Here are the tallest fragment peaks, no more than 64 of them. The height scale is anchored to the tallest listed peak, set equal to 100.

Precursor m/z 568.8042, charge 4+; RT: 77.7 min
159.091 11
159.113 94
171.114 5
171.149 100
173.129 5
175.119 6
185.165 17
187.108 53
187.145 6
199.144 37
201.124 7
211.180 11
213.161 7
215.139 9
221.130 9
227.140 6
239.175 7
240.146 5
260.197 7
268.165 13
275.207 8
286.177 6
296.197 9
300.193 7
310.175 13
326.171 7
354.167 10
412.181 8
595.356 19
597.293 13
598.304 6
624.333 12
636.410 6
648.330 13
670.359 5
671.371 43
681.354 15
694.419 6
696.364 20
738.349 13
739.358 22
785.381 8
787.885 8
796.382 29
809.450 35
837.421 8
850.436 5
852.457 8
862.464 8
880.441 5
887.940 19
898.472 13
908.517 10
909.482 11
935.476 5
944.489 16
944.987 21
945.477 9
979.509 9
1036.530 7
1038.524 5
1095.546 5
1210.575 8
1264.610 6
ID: VVSVLTVVHQDWLNGK(+58.01)EYK
Est. probability: 0.55
Peak labels:
159.091 11 imm W
159.113 94 unassigned
171.114 5 unassigned
171.149 100 a2
173.129 5 unassigned
175.119 6 unassigned
185.165 17 unassigned
187.108 53 unassigned
187.145 6 unassigned
199.144 37 b2
201.124 7 unassigned
211.180 11 unassigned
213.161 7 unassigned
215.139 9 unassigned
221.130 9 unassigned
227.140 6 unassigned
239.175 7 unassigned
240.146 5 unassigned
260.197 7 unassigned
268.165 13 b3-H2O
275.207 8 unassigned
286.177 6 b3
296.197 9 unassigned
300.193 7 internal SVL
310.175 13 y2
326.171 7 unassigned
354.167 10 unassigned
412.181 8 unassigned
595.356 19 unassigned
597.293 13 unassigned
598.304 6 unassigned
624.333 12 unassigned
636.410 6 unassigned
648.330 13 unassigned
670.359 5 unassigned
671.371 43 unassigned
681.354 15 unassigned
694.419 6 unassigned
696.364 20 unassigned
738.349 13 y11²⁺
739.358 22 unassigned
785.381 8 unassigned
787.885 8 y12²⁺
796.382 29 y6
809.450 35 unassigned
837.421 8 y13²⁺
850.436 5 unassigned
852.457 8 unassigned
862.464 8 unassigned
880.441 5 unassigned
887.940 19 y14²⁺
898.472 13 unassigned
908.517 10 unassigned
909.482 11 unassigned
935.476 5 y15-H2O²⁺
944.489 16 y15²⁺
944.987 21 y15²⁺ isotope
945.477 9 unassigned
979.509 9 unassigned
1036.530 7 unassigned
1038.524 5 unassigned
1095.546 5 y8
1210.575 8 y9
1264.610 6 unassigned

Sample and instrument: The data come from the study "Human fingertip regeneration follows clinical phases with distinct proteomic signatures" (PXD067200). Organism of origin: Homo sapiens. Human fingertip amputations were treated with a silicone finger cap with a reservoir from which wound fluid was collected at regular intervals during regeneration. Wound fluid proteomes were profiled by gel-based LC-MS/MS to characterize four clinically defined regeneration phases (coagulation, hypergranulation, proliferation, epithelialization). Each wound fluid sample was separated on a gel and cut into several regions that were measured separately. The sample: material: wound fluid; clinical group: fingertip amputation wound; treatment: silicone finger cap. Proteins were subjected to digestion with trypsin. Instrument for these spectra: Q Exactive HF.